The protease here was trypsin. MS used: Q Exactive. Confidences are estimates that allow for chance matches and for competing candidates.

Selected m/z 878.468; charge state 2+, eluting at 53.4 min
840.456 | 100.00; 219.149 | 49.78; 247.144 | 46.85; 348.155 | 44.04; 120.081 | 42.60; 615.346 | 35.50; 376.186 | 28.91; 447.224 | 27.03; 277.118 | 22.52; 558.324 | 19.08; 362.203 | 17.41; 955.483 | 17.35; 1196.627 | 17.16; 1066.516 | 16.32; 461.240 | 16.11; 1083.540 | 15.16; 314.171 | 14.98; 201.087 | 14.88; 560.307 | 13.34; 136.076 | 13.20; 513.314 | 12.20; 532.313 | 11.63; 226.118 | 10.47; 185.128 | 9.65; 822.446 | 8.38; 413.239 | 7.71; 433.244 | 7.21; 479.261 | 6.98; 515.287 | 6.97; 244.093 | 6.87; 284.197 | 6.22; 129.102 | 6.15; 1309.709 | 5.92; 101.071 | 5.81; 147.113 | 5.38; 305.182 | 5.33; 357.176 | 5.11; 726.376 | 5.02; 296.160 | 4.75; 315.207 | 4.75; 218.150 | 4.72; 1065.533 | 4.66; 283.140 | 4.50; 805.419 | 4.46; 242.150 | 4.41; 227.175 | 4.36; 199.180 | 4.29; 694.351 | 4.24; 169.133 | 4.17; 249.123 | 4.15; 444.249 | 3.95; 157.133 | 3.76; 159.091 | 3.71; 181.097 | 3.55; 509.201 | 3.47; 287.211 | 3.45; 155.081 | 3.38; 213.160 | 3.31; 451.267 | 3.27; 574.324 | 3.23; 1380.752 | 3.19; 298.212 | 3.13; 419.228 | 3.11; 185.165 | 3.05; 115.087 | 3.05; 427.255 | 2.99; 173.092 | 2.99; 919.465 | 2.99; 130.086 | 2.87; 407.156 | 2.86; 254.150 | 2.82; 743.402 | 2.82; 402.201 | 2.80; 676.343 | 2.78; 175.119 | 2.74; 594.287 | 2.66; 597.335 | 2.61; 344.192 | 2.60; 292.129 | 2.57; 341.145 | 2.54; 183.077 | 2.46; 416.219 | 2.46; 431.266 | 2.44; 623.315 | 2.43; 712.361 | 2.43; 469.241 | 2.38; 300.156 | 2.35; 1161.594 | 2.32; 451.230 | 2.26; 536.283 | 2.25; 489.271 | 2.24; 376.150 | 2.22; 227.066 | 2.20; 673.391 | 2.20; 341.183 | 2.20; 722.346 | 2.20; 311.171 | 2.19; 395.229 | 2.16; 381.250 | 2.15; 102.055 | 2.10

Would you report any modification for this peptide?
No modification to report.

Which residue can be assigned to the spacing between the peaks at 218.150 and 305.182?
The step is 87.032; serine (S) has residue mass 87.032 and matches it.

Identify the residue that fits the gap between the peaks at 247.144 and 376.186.
They sit 129.042 apart, and that matches glutamate (E) (residue mass 129.043).

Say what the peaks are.
y9 (840.456); a2 (219.149); b2 (247.144); int. FEA (348.155); Imm-F (120.081); y7 (615.346); b3 (376.186); b4 (447.224); int. FE (277.118); y6 (558.324); y4 (362.203); y10 (955.483); y12 (1196.627); y11-NH3 (1066.516); int. FEAL (461.240); y11 (1083.540); int. EAL (314.171); int. EA (201.087); b5 (560.307); a5 (532.313); int. PQ (226.118); int. AL (185.128); y9-H2O (822.446); int. PQGPV (479.261); int. QD (244.093); y1-H2O (129.102); y13 (1309.709); Imm-Q (101.071); y1 (147.113); y3 (305.182); int. IQD (357.176); y8-NH3 (726.376); int. EAL-H2O (296.160); y2 (218.150); y11-H2O (1065.533); int. PQG (283.140); int. IQ (242.150); int. LI (227.175); int. LI-CO (199.180); int. FE-CO (249.123); y5-NH3 (444.249); int. AL-CO (157.133); int. GP (155.081); y14 (1380.752); int. ALI (298.212); a4 (419.228); int. EALI (427.255); int. EA-CO (173.092); y1-NH3 (130.086); int. GPV (254.150); y8 (743.402); y7-H2O (597.335); y4-H2O (344.192); int. QDP (341.145); int. EA-H2O (183.077); y10-H2O(2+) (469.241); int. PQGPVG (536.283); b6 (673.391); int. PVGS (341.183); int. GPVG (311.171); Imm-E (102.055)

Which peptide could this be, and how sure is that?
VFEALIQDPQGPVGSAK
Confidence: 99%